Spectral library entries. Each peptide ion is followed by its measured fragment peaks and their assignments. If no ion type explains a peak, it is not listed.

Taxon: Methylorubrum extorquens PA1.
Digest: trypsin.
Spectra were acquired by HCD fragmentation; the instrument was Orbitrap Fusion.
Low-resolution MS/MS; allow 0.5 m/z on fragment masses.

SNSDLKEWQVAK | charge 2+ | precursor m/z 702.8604
129.27	72	y1-H2O
147.12	43	y1
185.07	27	b2-NH3
202.02	74	b2
218.17	83	y2
317.22	33	y3
404.06	41	b4
517.18	30	b5
631.33	38	y5
694.05	100	precursor-H2O++
760.39	71	y6
761.36	16	y6 isotope
888.58	40	y7
1001.75	43	y8
1002.69	16	y8 isotope
1088.62	52	b9
1203.77	33	y10
1204.69	18	y10 isotope
Match confidence: 99%

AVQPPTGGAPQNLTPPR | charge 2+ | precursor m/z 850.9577
143.17	4	a2
171.14	2	b2
369.24	12	y3
470.16	5	y4
651.50	2	b7
701.99	100	y14++
756.99	16	y15-H2O++
922.61	9	y8
923.72	4	y8 isotope
1305.65	6	y13
1306.72	3	y13 isotope
1402.75	6	y14
Match confidence: 99%